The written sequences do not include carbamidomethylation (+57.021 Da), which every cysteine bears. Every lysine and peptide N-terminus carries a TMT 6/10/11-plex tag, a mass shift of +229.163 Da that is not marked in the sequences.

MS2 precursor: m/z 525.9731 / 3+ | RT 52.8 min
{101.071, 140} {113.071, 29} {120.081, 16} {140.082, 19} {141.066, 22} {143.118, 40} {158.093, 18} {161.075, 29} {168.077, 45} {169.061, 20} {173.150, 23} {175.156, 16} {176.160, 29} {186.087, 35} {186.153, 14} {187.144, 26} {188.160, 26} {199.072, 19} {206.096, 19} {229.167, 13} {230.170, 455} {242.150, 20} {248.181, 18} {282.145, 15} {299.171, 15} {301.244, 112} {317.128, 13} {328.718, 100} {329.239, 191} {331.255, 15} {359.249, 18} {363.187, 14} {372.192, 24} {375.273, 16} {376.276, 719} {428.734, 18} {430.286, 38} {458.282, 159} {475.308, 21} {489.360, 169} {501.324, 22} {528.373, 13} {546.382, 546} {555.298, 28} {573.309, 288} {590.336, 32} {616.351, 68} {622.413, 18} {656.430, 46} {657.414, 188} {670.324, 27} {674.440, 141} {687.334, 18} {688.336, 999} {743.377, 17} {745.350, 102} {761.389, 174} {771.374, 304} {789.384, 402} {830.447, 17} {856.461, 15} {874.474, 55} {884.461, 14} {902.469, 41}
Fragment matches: 376.276: y1; 489.360: y2; 546.382: y3; 674.440: y4; 329.239: b1; 458.282: b2; 573.309: b3; 688.336: b4; 789.384: b5; 902.469: b6; 359.249: y1-NH3; 528.373: y3-H2O; 656.430: y4-H2O; 657.414: y4-NH3; 555.298: b3-H2O; 670.324: b4-H2O; 771.374: b5-H2O; 884.461: b6-H2O; 301.244: a1; 430.286: a2; 761.389: a5; 874.474: a6; 158.093: internal-QG-CO; 186.087: internal-QG; 242.150: internal-LQ; 299.171: internal-LQG; 101.071: Imm-Q; 230.170: cleaved tag
Candidate peptides:
1. VEDDTLQGLK (99%)
Theoretical neutral mass: 1574.8921 Da; Precursor error: +3.4 ppm; Intensity explained: 85%; Backbone bonds with an ion: 9 of 9; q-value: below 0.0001; Species: Mus musculus; Order taken from the database: none

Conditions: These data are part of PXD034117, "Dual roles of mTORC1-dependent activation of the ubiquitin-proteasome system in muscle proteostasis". The biological material was derived from Mus musculus. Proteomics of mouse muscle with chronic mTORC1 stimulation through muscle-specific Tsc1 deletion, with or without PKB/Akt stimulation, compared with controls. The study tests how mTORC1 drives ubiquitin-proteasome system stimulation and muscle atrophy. The peptides result from digestion with trypsin. Acquired on Q Exactive HF.